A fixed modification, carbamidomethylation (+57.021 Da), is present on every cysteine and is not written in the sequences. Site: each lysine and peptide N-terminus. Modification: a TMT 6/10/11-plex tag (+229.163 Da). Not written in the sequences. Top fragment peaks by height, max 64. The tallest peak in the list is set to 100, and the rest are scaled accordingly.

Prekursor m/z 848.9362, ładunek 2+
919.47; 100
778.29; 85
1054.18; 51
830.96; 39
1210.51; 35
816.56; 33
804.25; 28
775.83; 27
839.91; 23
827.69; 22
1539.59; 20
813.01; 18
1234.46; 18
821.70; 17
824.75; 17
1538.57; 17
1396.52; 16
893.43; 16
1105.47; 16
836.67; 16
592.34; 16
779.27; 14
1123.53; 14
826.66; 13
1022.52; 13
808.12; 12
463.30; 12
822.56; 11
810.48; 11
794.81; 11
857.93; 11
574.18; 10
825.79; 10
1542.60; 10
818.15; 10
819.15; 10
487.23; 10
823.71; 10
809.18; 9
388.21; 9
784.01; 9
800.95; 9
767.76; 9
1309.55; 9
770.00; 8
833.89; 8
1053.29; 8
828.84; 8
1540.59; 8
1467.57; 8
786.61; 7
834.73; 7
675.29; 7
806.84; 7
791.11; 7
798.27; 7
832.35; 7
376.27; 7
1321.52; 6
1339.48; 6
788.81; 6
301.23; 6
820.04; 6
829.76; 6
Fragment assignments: {"b1": 301.23, "y1": 376.27, "b2": 388.21, "y2": 463.30, "b3": 487.23, "b4": 574.18, "y3": 592.34, "b5": 675.29, "y5": 778.29, "y5 isotope": 779.27, "b6-H2O": 786.61, "b6": 804.25, "parent-H2O++": 839.91, "y6": 893.43, "b7": 919.47, "y7": 1022.52, "b9": 1105.47, "y8": 1123.53, "y9": 1210.51, "b10": 1234.46, "y10": 1309.55, "b11": 1321.52, "y11": 1396.52}
Rank 1: ASVSTEDGEESK
Certainty: very strong
Not ruled out: none close
Elemental formula: C64[13C]8H119N15[15N]2O29
Calculated monoisotopic mass: 1695.8569 Da
Explained intensity: 47%
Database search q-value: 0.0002
Precursor neutral mass: 1695.858 Da
Residues whose order the peaks leave open: G8-E9

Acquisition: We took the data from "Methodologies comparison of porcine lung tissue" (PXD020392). Sample source (organism): Sus scrofa domesticus. Experimental condition: material: lung tissue; tmt mix: control and hydrogen sulfide inhalation lung samples; fraction: fraction 4. The proteins underwent trypsin digestion. Acquired on Orbitrap Fusion Lumos with CID. Fragment m/z values are accurate only to about 0.5.